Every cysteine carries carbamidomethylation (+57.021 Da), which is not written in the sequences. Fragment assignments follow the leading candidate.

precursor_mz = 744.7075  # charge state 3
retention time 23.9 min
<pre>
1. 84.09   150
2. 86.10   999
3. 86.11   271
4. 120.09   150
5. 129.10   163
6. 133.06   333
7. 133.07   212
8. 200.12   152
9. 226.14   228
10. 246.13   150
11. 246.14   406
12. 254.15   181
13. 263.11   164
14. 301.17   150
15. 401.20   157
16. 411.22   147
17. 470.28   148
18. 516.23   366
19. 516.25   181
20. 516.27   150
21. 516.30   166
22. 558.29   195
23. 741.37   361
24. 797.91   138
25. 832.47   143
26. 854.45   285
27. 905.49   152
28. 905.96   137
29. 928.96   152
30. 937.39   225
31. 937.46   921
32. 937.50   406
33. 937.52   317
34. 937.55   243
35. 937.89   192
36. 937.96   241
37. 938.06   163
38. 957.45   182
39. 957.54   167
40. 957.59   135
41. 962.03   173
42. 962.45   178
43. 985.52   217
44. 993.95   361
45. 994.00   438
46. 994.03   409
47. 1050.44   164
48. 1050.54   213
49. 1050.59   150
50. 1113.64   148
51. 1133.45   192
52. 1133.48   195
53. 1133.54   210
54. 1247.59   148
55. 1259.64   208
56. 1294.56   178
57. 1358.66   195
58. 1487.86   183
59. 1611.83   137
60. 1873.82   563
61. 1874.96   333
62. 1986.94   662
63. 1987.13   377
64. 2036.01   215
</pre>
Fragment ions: no assignments
Peptide candidates: not identified
Neutral mass: 2231.101 Da

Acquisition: Sample details: run type: fraction series; organism: Homo sapiens; strain: HEK293T; material: cells; extract: TrypN digest, SCX salt gradient fractionation; fraction: SCX fraction 30. Proteins were proteolysed with trypsin. Recorded on Orbitrap Fusion Lumos. Fragment masses are of low resolution, good to about 0.5 m/z.